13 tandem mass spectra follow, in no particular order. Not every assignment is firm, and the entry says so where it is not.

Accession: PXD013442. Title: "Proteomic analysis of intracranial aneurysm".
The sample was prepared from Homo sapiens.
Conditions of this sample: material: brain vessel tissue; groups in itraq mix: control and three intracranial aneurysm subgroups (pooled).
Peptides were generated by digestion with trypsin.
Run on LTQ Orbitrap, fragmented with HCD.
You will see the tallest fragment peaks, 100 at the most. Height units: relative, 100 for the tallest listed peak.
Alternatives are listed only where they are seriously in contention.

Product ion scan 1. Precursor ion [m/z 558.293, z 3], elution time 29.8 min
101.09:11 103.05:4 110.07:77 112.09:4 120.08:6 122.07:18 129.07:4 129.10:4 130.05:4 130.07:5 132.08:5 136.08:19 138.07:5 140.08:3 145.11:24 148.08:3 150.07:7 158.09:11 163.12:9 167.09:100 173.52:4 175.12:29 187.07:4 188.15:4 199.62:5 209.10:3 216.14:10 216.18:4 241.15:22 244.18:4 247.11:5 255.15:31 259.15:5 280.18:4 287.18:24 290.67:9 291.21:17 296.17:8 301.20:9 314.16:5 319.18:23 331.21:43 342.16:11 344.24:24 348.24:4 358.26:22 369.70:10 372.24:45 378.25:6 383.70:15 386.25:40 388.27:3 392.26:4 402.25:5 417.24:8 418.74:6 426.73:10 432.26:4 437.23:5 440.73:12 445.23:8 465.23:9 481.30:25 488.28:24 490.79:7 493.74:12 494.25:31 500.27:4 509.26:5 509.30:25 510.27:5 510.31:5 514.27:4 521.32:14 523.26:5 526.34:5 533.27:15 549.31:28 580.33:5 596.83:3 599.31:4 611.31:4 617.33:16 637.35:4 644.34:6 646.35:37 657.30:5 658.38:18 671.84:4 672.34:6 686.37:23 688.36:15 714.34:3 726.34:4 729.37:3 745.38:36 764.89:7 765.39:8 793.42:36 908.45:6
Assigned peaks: immonium H 110.07 | immonium R-NH3 112.09 | immonium F 120.08 | immonium Y 136.08 | tag ion 145.11 | y1-NH3 158.09 | y1 175.12 | a1 188.15 | b1 216.14 | b2 287.18 | y3 331.21 | a3 358.26 | b3 386.25 | b6 2+ 440.73 | y8 2+ 494.25 | b7 2+ 514.27 | a4 521.32 | y5 533.27 | b4 549.31 | y6 646.35 | a5 658.38 | b10 2+ 671.84 | b5 686.37 | y12 2+ 729.37 | y7 793.42
Possible sequences:
#1 [iTRAQ4plex]-AAVYHH[Carbamidomethyl]FISDGVR - probable, 90%
Modifications: an iTRAQ 4-plex tag on the N-terminus and carbamidomethylation on H6

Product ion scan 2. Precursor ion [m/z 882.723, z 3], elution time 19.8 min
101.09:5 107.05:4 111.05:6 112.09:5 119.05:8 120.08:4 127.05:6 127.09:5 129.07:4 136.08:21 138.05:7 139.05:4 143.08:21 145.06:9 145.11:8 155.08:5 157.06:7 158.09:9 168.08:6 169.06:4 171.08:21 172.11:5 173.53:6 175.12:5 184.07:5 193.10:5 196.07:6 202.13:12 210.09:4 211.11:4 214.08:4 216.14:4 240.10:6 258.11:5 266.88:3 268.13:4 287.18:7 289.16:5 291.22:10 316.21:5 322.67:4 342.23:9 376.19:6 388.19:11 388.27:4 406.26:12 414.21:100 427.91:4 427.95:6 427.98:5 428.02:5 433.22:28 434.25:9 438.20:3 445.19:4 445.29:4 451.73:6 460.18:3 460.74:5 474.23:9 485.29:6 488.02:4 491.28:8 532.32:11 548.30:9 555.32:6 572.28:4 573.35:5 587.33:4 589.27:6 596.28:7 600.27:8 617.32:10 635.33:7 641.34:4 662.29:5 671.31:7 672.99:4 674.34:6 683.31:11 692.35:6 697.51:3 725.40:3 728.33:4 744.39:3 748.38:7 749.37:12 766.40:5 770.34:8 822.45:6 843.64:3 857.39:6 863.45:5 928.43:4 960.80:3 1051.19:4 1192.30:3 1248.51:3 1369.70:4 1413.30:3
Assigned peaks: immonium R-NH3 112.09 | immonium F 120.08 | immonium Y 136.08 | tag ion 145.11 | y1-NH3 158.09 | y1 175.12 | b1 216.14 | b2 287.18 | y3 289.16 | y4 376.19 | RGSS internal 388.19 | a3 406.26 | y5 433.22 | b3 434.25 | b4 491.28 | b5 548.30 | y6 596.28 | b6-H2O 617.32 | b6 635.33 | b7-H2O 674.34 | y7 683.31 | b7 692.35 | b8 749.37 | y8 770.34 | y9 857.39
Possible sequences:
#1 [iTRAQ4plex]-AAFGGSGGRGSSSGGGYSSGSSSYGSGGR isolated at M+1 - secure, 99%
Modifications: an iTRAQ 4-plex tag on the N-terminus

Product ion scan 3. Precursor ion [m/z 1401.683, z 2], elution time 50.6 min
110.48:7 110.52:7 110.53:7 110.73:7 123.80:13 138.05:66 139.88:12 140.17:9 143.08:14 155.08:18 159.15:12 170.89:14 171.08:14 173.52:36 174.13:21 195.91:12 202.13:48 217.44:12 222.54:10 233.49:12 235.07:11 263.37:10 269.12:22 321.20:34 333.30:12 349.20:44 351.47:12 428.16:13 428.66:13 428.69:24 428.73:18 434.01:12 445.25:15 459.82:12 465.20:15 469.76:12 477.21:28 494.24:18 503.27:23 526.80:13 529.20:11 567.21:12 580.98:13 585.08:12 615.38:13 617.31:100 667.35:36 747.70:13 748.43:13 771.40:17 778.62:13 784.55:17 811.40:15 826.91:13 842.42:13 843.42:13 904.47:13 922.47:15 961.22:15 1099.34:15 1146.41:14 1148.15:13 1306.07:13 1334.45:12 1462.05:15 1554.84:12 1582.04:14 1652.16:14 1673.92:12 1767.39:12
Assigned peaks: a1 174.13 | b1 202.13 | PGN internal 269.12 | a2 321.20 | b2 349.20 | PGNPGA internal 494.24 | b4 503.27 | b5 617.31 | y7 667.35 | b7 771.40 | y9 811.40 | b8 842.42 | y19-H2O 2+ 843.42
Possible sequences:
#1 [iTRAQ4plex]-GFPGNPGAP[Oxidation]GSP[Oxidation]GPAGQQGAIGSP[Oxidation]GPAGPR - outside chance, 25%

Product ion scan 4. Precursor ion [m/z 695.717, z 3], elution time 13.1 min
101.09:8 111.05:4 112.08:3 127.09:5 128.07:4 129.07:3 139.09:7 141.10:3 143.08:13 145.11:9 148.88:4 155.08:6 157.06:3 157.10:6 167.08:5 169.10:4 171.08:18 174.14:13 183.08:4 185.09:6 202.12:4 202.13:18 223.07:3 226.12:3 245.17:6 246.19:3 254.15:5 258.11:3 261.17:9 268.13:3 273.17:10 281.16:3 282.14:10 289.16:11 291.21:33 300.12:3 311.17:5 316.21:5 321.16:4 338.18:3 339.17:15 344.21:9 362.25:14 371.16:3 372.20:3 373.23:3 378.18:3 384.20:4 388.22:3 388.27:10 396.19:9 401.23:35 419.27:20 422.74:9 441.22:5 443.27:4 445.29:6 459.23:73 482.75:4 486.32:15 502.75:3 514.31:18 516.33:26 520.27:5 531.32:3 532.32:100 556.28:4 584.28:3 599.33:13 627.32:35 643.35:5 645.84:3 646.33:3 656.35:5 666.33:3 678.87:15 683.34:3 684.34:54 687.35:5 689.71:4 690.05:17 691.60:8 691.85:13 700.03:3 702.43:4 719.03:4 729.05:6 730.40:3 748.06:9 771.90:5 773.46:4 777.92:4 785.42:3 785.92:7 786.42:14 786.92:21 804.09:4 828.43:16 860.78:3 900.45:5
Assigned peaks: tag ion 145.11 | a1 174.14 | b1 202.13 | AGP internal 226.12 | a2 245.17 | b2 273.17 | y1 291.21 | a3 316.21 | b3 344.21 | a4 373.23 | y2 388.27 | b4 401.23 | y7 2+ 422.74 | GP[Oxidation]K[iTRAQ4plex] internal 443.27 | y3 445.29 | a5 486.32 | b5 514.31 | y4 516.33 | precursor-H2O 3+ 689.71 | precursor-NH3 3+ 690.05 | y13-NH3 2+ 777.92 | b14 2+ 785.42 | y13 2+ 786.42 | y13 2+ isotope 786.92
Possible sequences:
#1 [iTRAQ4plex]-GAAGLP[Oxidation]GP[Oxidation]K[iTRAQ4plex]GDRGDAGPK[iTRAQ4plex] - favoured, 70%

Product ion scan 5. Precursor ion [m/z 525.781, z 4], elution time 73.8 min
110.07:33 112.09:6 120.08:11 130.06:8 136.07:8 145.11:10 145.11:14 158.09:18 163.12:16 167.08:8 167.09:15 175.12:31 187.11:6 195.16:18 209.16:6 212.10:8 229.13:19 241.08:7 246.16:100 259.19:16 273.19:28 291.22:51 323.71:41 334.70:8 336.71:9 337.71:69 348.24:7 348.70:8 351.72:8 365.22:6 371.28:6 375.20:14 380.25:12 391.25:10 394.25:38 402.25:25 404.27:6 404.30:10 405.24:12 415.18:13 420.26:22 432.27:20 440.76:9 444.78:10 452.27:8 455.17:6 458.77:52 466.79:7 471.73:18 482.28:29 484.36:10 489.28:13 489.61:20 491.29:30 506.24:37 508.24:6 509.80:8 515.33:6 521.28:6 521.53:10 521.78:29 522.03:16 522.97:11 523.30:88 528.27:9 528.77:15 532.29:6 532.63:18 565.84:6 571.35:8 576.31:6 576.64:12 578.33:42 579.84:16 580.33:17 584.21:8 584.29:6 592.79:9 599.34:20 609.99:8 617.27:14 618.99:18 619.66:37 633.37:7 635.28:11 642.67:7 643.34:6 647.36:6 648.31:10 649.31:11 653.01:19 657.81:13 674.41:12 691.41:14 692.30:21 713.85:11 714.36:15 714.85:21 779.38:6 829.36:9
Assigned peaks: immonium H 110.07 | immonium R-NH3 112.09 | tag ion 145.11 | y1-NH3 158.09 | y1 175.12 | b1 2+ 209.16 | y2-NH3 229.13 | y2 246.16 | b2 2+ 273.19 | b3 2+ 337.71 | y3 375.20 | b4 2+ 394.25 | y6 2+ 415.18 | H[Carbamidomethyl]EM internal 455.17 | b5 2+ 458.77 | y7 2+ 471.73 | b9 3+ 489.28 | b9 3+ isotope 489.61 | y4 506.24 | precursor-H2O 4+ 521.28 | precursor-NH3 4+ 521.53 | b6 2+ 523.30 | y8 2+ 528.27 | b10 3+ 532.29 | b7 2+ 579.84 | b7 2+ isotope 580.33 | H[Carbamidomethyl]EME internal 584.21 | y9-NH3 2+ 584.29 | y9 2+ 592.79 | y5-H2O 617.27 | b12 3+ 618.99 | y5 635.28 | b13 3+ 642.67 | y10-H2O 2+ 648.31 | b3 674.41 | y11 2+ 713.85 | y11 2+ isotope 714.36 | y11 2+ 2nd isotope 714.85 | y6 829.36
Possible sequences:
#1 [iTRAQ4plex]-K[iTRAQ4plex]QELEEILH[Carbamidomethyl]EMEAR - uncertain, 55%
#2 [iTRAQ4plex]-K[iTRAQ4plex]QELEEILHE[Carbamidomethyl]MEAR - outside chance, 20%
These differ only in where the modification sits.

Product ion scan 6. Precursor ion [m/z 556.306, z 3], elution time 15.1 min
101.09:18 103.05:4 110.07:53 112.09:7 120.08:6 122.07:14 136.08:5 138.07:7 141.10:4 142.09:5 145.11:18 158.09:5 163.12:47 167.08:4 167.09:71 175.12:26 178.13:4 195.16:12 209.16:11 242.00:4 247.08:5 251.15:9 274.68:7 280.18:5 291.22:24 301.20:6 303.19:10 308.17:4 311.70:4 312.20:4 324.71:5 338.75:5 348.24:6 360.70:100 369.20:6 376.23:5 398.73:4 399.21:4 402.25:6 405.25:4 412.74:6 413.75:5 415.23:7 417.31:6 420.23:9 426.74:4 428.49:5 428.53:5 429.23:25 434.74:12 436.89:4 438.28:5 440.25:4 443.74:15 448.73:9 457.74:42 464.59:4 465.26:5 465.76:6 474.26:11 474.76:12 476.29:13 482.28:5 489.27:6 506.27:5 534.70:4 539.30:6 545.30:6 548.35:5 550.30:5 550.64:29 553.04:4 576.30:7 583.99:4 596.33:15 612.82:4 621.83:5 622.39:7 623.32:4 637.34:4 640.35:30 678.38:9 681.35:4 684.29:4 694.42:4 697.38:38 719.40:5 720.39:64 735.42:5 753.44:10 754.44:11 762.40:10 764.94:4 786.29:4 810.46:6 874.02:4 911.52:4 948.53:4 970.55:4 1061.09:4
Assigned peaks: immonium H 110.07 | immonium R-NH3 112.09 | tag ion 145.11 | y1-NH3 158.09 | y1 175.12 | b1 2+ 209.16 | HL internal 251.15 | b2 2+ 274.68 | LH[Carbamidomethyl]-CO internal 280.18 | b3 2+ 303.19 | LH[Carbamidomethyl] internal 308.17 | b4 2+ 360.70 | y2 369.20 | b1 417.31 | b5-H2O 2+ 420.23 | b5 2+ 429.23 | y3-NH3 465.26 | y7-NH3 2+ 465.76 | y7 2+ 474.26 | y7 2+ isotope 474.76 | y3 482.28 | b2 548.35 | precursor-H2O 3+ 550.30 | precursor-NH3 3+ 550.64 | y4 596.33 | y5 697.38 | b4 720.39 | y6 810.46 | b6 970.55
Possible sequences:
#1 [iTRAQ4plex]-K[iTRAQ4plex]MGDHLTNLH[Carbamidomethyl]R - uncertain, 45%
#2 [iTRAQ4plex]-K[iTRAQ4plex]MGDH[Carbamidomethyl]LTNLHR - outside chance, 30%
These differ only in where the modification sits.

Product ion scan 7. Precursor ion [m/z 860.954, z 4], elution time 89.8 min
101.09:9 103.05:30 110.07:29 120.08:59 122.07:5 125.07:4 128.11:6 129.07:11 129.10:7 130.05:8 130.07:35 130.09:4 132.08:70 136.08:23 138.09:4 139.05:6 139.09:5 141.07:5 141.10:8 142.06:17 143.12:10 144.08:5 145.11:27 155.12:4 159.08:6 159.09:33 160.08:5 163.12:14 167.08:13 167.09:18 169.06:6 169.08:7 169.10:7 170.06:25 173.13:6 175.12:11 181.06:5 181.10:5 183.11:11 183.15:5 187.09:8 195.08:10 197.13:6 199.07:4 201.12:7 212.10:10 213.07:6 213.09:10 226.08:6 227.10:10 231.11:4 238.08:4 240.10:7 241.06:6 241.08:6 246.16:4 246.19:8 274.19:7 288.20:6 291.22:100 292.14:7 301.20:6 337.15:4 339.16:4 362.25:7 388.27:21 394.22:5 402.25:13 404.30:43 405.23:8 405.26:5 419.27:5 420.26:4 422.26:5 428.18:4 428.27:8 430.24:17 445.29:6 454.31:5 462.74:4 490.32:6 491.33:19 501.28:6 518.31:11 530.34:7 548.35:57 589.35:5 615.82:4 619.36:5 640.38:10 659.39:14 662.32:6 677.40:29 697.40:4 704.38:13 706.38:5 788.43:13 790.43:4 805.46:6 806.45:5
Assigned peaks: tag ion 145.11 | immonium W 159.09 | y1-NH3 274.19 | y1 291.22 | b1 292.14 | y6-H2O 2+ 394.22 | y2 404.30 | b2 405.23 | b3-CH4SO 454.31 | a3 490.32 | y3 491.33 | b3 518.31 | y4-H2O 530.34 | y4 548.35 | b4 589.35 | b5-CH4SO 640.38 | y5-H2O 659.39 | y5 677.40 | b5 704.38 | y6-NH3 788.43 | y6 805.46
Possible sequences:
#1 [iTRAQ4plex]-M[Oxidation]LLADQGQSWK[iTRAQ4plex]EEVVTVETWQEGSLK[iTRAQ4plex] isolated at M+1 - probable, 85%
Modifications: an iTRAQ 4-plex tag on the N-terminus, oxidation on M1, an iTRAQ 4-plex tag on K11 and an iTRAQ 4-plex tag on K26

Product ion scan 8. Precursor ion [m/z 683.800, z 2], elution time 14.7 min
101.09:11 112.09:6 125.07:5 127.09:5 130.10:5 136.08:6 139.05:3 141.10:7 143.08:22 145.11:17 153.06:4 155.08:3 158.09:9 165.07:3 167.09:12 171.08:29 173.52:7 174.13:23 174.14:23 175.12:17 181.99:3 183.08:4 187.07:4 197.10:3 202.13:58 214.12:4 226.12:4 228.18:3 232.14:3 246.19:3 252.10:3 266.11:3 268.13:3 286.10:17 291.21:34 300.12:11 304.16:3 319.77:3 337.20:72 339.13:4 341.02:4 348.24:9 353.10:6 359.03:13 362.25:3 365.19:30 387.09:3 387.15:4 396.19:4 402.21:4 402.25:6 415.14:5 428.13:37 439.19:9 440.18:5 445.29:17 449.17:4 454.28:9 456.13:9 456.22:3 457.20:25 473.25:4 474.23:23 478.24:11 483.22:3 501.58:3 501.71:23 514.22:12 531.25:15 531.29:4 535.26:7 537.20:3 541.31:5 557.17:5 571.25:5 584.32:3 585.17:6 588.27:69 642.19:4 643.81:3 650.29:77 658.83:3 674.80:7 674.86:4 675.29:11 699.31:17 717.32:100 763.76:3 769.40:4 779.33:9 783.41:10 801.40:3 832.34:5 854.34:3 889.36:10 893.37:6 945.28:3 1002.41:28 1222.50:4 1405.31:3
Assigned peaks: immonium R-NH3 112.09 | immonium Y 136.08 | P[Oxidation]G-CO internal 143.08 | tag ion 145.11 | y1-NH3 158.09 | P[Oxidation]G internal 171.08 | a1 174.13 | y1 175.12 | EG internal 187.07 | b1 202.13 | P[Oxidation]GD internal 286.10 | P[Oxidation]GE internal 300.12 | y2 304.16 | a2 337.20 | b2 365.19 | P[Oxidation]GDE internal 415.14 | YP[Oxidation]GD internal 449.17 | y4-H2O 456.22 | y4-NH3 457.20 | y4 474.23 | b3 478.24 | y10 2+ 501.71 | y5-NH3 514.22 | y5 531.25 | b4 535.26 | y6-NH3 571.25 | y6 588.27 | b5 650.29 | precursor-H2O 2+ 674.80 | precursor-NH3 2+ 675.29 | y7-H2O 699.31 | y7 717.32 | b6 779.33 | y8 832.34 | y9 889.36 | b8 893.37 | y10 1002.41
Possible sequences:
#1 [iTRAQ4plex]-GYP[Oxidation]GDEGGP[Oxidation]GER - favoured, 75%

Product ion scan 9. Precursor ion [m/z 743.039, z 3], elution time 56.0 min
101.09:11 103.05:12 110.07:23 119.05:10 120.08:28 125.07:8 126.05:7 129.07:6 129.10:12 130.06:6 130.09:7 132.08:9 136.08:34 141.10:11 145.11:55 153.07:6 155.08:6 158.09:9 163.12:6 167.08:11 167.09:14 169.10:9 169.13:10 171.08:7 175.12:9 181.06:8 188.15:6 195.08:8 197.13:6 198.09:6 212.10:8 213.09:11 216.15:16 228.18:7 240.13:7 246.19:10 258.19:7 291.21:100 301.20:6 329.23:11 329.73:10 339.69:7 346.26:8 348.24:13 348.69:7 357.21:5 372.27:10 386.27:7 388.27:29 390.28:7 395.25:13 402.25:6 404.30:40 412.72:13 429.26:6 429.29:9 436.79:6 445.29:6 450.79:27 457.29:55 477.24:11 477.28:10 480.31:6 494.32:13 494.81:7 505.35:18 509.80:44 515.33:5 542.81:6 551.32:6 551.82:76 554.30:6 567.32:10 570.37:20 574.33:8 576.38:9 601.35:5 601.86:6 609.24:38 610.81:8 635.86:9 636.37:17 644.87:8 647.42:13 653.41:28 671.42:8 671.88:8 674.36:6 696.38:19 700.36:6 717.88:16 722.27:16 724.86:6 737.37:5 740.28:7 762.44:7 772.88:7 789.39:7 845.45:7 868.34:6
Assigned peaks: immonium Y 136.08 | tag ion 145.11 | y1-NH3 158.09 | y1 175.12 | b1 258.19 | b3 2+ 329.73 | b4 2+ 386.27 | b5 2+ 450.79 | K[iTRAQ4plex]LE internal 515.33 | b7-H2O 2+ 542.81 | b7 2+ 551.82 | b8 2+ 601.35 | b8 2+ isotope 601.86 | y4 609.24 | b9-H2O 2+ 635.86 | b9 2+ 644.87 | b10-NH3 2+ 671.88 | y5-H2O 722.27 | y5 740.28 | y6 868.34
Possible sequences:
#1 [iTRAQ4plex]-IQK[iTRAQ4plex]LESDVSAQME[Dehydrated]YC[Carbamidomethyl]R - probable, 85%
Modifications: an iTRAQ 4-plex tag on the N-terminus, an iTRAQ 4-plex tag on K3, dehydration on E13 and carbamidomethylation on C15

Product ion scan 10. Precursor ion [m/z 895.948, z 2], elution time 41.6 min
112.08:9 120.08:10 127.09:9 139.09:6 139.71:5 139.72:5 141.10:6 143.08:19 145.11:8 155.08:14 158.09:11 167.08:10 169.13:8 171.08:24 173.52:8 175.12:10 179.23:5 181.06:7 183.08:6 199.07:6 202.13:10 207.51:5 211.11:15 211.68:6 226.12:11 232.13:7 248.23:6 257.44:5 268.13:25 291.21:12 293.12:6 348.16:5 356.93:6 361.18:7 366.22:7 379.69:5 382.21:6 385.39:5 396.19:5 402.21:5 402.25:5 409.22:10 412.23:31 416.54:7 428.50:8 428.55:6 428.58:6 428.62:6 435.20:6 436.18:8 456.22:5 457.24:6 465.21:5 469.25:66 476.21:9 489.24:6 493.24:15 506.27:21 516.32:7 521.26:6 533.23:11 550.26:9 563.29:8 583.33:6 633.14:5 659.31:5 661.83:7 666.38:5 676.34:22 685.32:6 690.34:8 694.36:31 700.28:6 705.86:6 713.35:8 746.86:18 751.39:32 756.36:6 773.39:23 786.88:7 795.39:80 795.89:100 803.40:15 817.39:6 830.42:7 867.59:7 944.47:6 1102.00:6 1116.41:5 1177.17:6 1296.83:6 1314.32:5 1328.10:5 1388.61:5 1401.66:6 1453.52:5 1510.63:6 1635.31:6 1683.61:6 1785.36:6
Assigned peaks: immonium F 120.08 | tag ion 145.11 | y1-NH3 158.09 | y1 175.12 | b1 202.13 | PP[Oxidation]G internal 268.13 | P[Oxidation]GPQ internal 396.19 | y3 409.22 | b3 412.23 | b4 469.25 | y4-NH3 489.24 | PP[Oxidation]GPQ internal 493.24 | y4 506.27 | PP[Oxidation]GPQG internal 550.26 | y5 563.29 | y6-NH3 659.31 | y13 2+ 661.83 | y6 676.34 | y14 2+ 690.34 | b6 694.36 | y15 2+ 746.86 | b7 751.39 | y7-NH3 756.36 | y7 773.39 | y16-NH3 2+ 786.88 | y16 2+ 795.39 | y16 2+ isotope 795.89 | y8 830.42
Possible sequences:
#1 [iTRAQ4plex]-GPP[Oxidation]GPQGPP[Oxidation]GPP[Oxidation]GPSFR - favoured, 70%

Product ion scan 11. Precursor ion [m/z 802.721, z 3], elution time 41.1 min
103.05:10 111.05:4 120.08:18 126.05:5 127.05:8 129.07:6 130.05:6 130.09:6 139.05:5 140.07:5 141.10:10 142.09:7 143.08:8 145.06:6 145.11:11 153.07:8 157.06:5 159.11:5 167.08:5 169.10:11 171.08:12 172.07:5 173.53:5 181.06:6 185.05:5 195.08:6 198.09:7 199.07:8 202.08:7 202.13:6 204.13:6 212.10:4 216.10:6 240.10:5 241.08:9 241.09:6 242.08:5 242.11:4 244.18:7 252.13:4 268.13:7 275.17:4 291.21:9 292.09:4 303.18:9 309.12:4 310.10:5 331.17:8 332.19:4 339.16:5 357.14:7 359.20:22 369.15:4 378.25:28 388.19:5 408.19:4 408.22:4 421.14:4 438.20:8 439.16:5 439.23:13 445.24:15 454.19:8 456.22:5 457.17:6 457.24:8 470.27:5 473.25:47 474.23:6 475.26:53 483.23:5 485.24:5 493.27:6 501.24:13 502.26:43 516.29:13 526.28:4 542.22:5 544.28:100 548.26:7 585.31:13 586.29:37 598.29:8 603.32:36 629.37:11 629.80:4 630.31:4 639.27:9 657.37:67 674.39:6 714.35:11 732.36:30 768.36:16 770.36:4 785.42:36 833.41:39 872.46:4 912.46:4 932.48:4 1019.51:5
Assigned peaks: SG-H2O internal 127.05 | SG internal 145.06 | tag ion 145.11 | D[Dehydrated]S-CO internal 157.06 | GN internal 172.07 | D[Dehydrated]S internal 185.05 | QS-H2O internal 198.09 | NS internal 202.08 | QS internal 216.10 | b1 244.18 | y1 291.21 | b2 359.20 | y2 378.25 | b3-NH3 456.22 | b3 473.25 | y3 475.26 | a4 516.29 | b4-H2O 526.28 | b4 544.28 | y4-H2O 585.31 | y4-NH3 586.29 | y4 603.32 | a5 629.37 | y10-H2O 2+ 629.80 | b5 657.37 | y5-H2O 714.35 | y5 732.36 | b6 785.42 | y6 833.41 | b7 872.46 | y7 932.48 | y8 1019.51
Possible sequences:
#1 [iTRAQ4plex]-VDNALQSGNSQESVTEQD[Dehydrated]SK[iTRAQ4plex] - probable, 90%
Modifications: an iTRAQ 4-plex tag on the N-terminus, dehydration on D18 and an iTRAQ 4-plex tag on K20

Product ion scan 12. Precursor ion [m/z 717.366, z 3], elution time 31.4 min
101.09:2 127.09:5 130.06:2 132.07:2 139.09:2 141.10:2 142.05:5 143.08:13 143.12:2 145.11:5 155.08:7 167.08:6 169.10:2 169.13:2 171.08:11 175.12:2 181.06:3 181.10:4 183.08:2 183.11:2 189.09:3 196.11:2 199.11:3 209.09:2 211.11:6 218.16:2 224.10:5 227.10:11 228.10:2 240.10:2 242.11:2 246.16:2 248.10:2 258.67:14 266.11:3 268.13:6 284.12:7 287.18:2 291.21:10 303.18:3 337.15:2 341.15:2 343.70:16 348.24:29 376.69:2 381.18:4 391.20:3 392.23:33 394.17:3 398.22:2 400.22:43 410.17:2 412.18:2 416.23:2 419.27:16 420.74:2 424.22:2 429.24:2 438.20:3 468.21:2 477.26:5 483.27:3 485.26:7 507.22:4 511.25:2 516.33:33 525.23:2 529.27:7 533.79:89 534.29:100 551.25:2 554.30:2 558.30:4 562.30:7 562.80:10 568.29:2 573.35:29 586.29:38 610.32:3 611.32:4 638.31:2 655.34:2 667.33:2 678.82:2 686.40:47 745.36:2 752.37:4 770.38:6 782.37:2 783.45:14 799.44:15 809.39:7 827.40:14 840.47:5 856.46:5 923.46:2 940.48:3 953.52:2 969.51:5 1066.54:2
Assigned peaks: GP-CO internal 127.09 | PA-CO internal 141.10 | GP[Oxidation]-CO internal 143.08 | tag ion 145.11 | GP internal 155.08 | PA internal 169.10 | GP[Oxidation] internal 171.08 | PP[Oxidation]-CO internal 183.11 | P[Oxidation]P[Oxidation]-CO internal 199.11 | PP[Oxidation] internal 211.11 | a1 218.16 | GPS-H2O internal 224.10 | P[Oxidation]P[Oxidation] internal 227.10 | GPS internal 242.11 | b1 246.16 | y4 2+ 258.67 | P[Oxidation]GP internal 268.13 | GP[Oxidation]P[Oxidation] internal 284.12 | y5 2+ 287.18 | y1 291.21 | b2 303.18 | GP[Oxidation]P[Oxidation]G internal 341.15 | y6 2+ 343.70 | y2 348.24 | P[Oxidation]P[Oxidation]GP internal 381.18 | y7 2+ 392.23 | b3-H2O 398.22 | P[Oxidation]GPSG internal 412.18 | b3 416.23 | y3 419.27 | y8 2+ 420.74 | P[Oxidation]GPP[Oxidation]G internal 438.20 | P[Oxidation]P[Oxidation]GPS internal 468.21 | y9 2+ 477.26 | y4 516.33 | P[Oxidation]P[Oxidation]GPSG internal 525.23 | b4 529.27 | y10 2+ 533.79 | y10 2+ isotope 534.29 | P[Oxidation]P[Oxidation]GPP[Oxidation]G internal 551.25 | a5 558.30 | y11 2+ 562.30 | y11 2+ isotope 562.80 | b5-H2O 568.29 | y5 573.35 | b5 586.29 | y6 686.40 | b7-H2O 752.37 | b7 770.38 | y7 783.45 | b8-H2O 809.39 | b8 827.40 | y8 840.47 | b9 940.48 | y9 953.52
Possible sequences:
#1 [iTRAQ4plex]-TGP[Oxidation]P[Oxidation]GPSGISGP[Oxidation]P[Oxidation]GPP[Oxidation]GPAGK[iTRAQ4plex] - uncertain, 50%
#2 [iTRAQ4plex]-TGP[Oxidation]P[Oxidation]GPSGISGPP[Oxidation]GP[Oxidation]P[Oxidation]GPAGK[iTRAQ4plex] - outside chance, 20%
These differ only in where the modification sits.

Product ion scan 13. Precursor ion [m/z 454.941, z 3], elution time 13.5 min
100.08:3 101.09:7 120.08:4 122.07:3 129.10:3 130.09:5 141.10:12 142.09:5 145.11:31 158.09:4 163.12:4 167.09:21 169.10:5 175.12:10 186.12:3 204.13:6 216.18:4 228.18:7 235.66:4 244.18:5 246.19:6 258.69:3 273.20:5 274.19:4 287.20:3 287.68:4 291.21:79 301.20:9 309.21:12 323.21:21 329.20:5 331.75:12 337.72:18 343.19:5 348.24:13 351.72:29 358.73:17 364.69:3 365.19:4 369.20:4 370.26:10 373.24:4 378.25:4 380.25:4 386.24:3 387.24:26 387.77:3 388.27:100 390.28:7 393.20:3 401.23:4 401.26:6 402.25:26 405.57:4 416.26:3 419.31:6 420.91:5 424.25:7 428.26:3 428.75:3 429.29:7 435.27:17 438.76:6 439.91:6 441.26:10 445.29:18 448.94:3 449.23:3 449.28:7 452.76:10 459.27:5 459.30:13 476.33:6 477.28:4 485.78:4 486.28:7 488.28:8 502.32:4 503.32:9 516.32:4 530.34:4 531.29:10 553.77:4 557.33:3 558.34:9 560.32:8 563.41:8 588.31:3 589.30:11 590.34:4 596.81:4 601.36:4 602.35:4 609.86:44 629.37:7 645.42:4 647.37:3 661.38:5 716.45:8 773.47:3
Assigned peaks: tag ion 145.11 | y2-NH3 2+ 186.12 | a1 216.18 | b1 244.18 | b2 2+ 258.69 | y1-H2O 273.20 | y1-NH3 274.19 | y1 291.21 | b3 2+ 351.72 | y2-H2O 370.26 | b4 2+ 387.24 | y2 388.27 | precursor-H2O 3+ 448.94 | b5 2+ 452.76 | y3 459.30 | b6 2+ 488.28 | y7 2+ 560.32 | y4 590.34 | y5 661.38 | b4 773.47
Possible sequences:
#1 [iTRAQ4plex]-VK[iTRAQ4plex]E[Carbamidomethyl]AMAPK[iTRAQ4plex] - uncertain, 55%
#2 [iTRAQ4plex]-VK[iTRAQ4plex]EAM[Carbamidomethyl]APK[iTRAQ4plex] - outside chance, 20%
These differ only in where the modification sits.